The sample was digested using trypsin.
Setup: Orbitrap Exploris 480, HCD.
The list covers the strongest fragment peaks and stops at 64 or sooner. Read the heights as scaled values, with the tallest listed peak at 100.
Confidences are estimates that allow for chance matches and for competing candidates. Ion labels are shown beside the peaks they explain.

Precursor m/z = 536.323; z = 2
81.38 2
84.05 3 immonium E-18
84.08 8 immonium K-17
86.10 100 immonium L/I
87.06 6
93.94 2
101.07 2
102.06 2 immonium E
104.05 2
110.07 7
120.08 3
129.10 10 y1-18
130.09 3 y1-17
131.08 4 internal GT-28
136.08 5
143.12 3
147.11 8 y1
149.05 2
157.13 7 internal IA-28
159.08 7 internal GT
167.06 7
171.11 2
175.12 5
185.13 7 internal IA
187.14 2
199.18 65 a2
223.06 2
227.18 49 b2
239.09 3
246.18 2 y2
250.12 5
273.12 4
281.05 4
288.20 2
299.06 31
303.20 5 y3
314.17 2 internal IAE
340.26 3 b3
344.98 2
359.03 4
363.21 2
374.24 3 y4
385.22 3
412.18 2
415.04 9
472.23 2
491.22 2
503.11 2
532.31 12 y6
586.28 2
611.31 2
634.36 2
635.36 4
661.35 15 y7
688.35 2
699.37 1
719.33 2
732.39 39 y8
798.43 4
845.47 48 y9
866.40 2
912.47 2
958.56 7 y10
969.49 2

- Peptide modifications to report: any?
  No, there is none to report.

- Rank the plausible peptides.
  ILIAEGTAGVK [99%]

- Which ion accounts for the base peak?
  The m/z 86.10 peak is immonium L/I, meaning the immonium ion of leucine or isoleucine.

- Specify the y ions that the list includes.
  y1, y2, y3, y4, y6, y7, y8, y9 and y10.